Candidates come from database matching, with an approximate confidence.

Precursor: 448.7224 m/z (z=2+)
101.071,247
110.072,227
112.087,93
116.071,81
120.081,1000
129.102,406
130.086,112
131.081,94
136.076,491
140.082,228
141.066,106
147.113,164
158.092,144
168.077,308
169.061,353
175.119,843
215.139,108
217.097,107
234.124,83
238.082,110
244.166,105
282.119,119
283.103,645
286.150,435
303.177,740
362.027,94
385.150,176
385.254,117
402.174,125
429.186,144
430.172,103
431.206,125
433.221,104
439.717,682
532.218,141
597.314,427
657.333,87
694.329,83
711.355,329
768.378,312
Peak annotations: 175.119 -> y1, 303.177 -> y2, 597.314 -> y4, 711.355 -> y5, 768.378 -> y6, 286.150 -> y2-NH3, 433.221 -> y3-NH3, 694.329 -> y5-NH3, 168.077 -> b2-H2O, 169.061 -> b2-NH3, 282.119 -> b3-H2O, 283.103 -> b3-NH3, 429.186 -> b4-H2O, 430.172 -> b4-NH3, 101.071 -> a1, 158.092 -> a2, 439.717 -> precursor-H2O²⁺, 112.087 -> immonium R-NH3, 120.081 -> immonium F
Best candidate: QGNFFQR
Certainty: confident
Modifications: none | Formula: C40H57N13O11 | Bonds covered: 5 of 6 | Organism: Drosophila melanogaster

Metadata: The sample originates from Drosophila melanogaster. Enzymatic digestion was performed using trypsin. Setup: Q Exactive, HCD.